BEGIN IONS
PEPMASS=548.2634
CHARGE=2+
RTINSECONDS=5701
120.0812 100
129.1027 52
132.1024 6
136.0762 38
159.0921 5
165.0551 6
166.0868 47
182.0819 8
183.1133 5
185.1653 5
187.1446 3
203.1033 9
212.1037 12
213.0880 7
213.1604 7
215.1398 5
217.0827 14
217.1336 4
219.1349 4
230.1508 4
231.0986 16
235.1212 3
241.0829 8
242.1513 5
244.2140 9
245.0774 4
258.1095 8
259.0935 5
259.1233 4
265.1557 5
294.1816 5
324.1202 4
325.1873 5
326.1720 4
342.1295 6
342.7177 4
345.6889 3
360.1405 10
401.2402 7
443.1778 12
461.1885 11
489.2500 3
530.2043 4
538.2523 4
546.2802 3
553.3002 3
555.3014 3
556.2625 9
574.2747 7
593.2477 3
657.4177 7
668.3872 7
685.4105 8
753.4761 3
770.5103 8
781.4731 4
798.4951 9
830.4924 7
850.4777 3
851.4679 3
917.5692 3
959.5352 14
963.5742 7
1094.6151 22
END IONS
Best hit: TEETLQEVF
Estimated confidence: 99%
Formula: C48H74N10O19 | Calculated mass: 1094.5132 Da | Share of listed intensity explained: 39% | Species: Homo sapiens | Measured neutral mass: 1094.512 Da
Labelled peaks: {"120.0812": "immonium F", "166.0868": "y1+", "203.1033": "a2+", "213.0880": "b2-H2O+", "231.0986": "b2+", "265.1557": "y2+", "342.1295": "b3-H2O+", "360.1405": "b3+", "443.1778": "b4-H2O+", "461.1885": "b4+", "546.2802": "a5+", "556.2625": "b5-H2O+", "574.2747": "b5+"}

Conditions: The sample is from Homo sapiens. Recorded for this sample: material: lung tumor tissue; clinical group: non-small cell lung carcinoma; extract: MHC class I immunoprecipitation (W6/32), eluted peptides. Note that the peptides were measured with no protease digestion. Data acquired on orbitrap.